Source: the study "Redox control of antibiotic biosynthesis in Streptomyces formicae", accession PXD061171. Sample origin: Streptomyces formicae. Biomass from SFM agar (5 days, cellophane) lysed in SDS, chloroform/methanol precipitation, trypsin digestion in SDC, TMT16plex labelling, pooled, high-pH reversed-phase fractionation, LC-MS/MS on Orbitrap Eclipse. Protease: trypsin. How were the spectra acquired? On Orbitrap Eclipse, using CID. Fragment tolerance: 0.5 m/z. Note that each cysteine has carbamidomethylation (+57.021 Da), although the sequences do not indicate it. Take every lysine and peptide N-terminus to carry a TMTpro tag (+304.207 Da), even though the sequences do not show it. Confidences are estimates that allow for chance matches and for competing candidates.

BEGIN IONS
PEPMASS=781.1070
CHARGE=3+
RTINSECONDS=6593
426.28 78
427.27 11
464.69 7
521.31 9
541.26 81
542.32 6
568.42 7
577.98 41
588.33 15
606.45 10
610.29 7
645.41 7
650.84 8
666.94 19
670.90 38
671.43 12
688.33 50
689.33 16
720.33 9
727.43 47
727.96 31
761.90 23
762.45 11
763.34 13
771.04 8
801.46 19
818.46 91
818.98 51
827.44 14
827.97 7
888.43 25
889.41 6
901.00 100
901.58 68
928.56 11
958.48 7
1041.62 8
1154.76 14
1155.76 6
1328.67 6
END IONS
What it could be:
* AVLGPGELIGELSLFDPGPR | 0.99
Chemical formula: C101[13C]7H174N24[15N]2O31
Monoisotopic mass: 2340.3014 Da
Precursor error: -0.9 ppm
Explained intensity: 76%
Precursor neutral mass: 2340.299 Da
Cleavage: one end was not made by the enzyme
Fragment annotation:
- b15^2, 901.00
- b14-H2O^2, 818.46
- y5, 541.26
- y4, 426.28
- y6, 688.33
- b12^2, 727.43
- b9^2, 577.98
- b11^2, 670.90
- y8, 888.43
- b13-H2O^2, 761.90
- y7, 801.46
- y6 isotope, 689.33
- b3, 588.33
- b14^2, 827.44
- b9, 1154.76
- y4 isotope, 427.27
- b7, 928.56
- b10^2, 606.45
- b8^2, 521.31
- b13^2, 771.04
- y12^2, 650.84
- b8, 1041.62
- b4, 645.41
- b16^2, 958.48
- b7^2, 464.69
- y5 isotope, 542.32
- y8 isotope, 889.41
- b9 isotope, 1155.76